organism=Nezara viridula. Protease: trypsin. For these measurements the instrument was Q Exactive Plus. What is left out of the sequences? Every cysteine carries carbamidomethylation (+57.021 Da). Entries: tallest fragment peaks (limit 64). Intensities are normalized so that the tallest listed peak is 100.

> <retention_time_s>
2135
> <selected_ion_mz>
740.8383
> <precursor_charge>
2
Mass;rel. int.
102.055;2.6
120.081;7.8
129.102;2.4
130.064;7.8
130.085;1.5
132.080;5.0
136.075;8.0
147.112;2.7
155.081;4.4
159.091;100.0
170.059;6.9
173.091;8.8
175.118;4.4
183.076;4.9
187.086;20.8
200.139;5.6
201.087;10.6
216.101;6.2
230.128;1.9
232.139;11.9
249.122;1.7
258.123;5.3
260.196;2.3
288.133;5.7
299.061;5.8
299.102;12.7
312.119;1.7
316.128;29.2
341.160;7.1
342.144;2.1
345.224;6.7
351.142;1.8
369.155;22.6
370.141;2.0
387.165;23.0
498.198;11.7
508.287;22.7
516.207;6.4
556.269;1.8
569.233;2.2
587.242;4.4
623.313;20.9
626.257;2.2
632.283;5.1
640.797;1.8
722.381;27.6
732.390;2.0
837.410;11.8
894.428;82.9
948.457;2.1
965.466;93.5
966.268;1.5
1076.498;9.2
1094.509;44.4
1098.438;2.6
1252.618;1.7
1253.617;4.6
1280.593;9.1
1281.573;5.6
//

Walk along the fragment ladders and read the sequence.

The uncharged mass of the precursor at m/z 740.8383 (2+) is 1479.662 Da.

Start at 19.018 (water plus a proton) and follow the y series from the C-terminus:
y1 175.118: +156.100 = R
y2 232.139: +57.021 = G
y3 345.224: +113.085 = L/I
y4 508.287: +163.063 = Y
y5 623.313: +115.026 = D
y6 722.381: +99.068 = V
y7 837.410: +115.029 = D
y8 894.428: +57.018 = G
y9 965.466: +71.038 = A
y10 1094.509: +129.043 = E
y11 1280.593: +186.084 = W
Step from the last y ion to MH+: 200.08 = a mass that would fit A + E

Reading from the N-terminal end, the b series starts at a proton (1.007):
b2 201.087: +200.080 = a mass that would fit A + E
b3 387.165: +186.078 = W
b4 516.207: +129.042 = E
b5 587.242: +71.035 = A

So far the sequence reads [gap 200.080]WEAGDVDYLGR, with masses in place of the unread parts. Read L as L or I.

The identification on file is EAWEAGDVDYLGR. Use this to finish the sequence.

200.080: EA, 200.080 by calculation
The whole peptide comes to 1479.663 Da, against 1479.662 measured.

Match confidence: 0.99
Peaks accounted for:
a1 102.055
immonium Y 136.075
immonium W 159.091
a2 173.091
y1 175.118
b2-H2O 183.076
b2 201.087
int(AW-CO) 230.128
y2 232.139
int(AW) 258.123
int(WE-CO) 288.133
int(WE) 316.128
y3 345.224
b3-H2O 369.155
b3 387.165
b4-H2O 498.198
y4 508.287
b4 516.207
b5-H2O 569.233
b5 587.242
y5 623.313
b6-H2O 626.257
y11-NH3^2 632.283
y11^2 640.797
y6 722.381
y7 837.410
y8 894.428
y9 965.466
y10-H2O 1076.498
y10 1094.509
y11 1280.593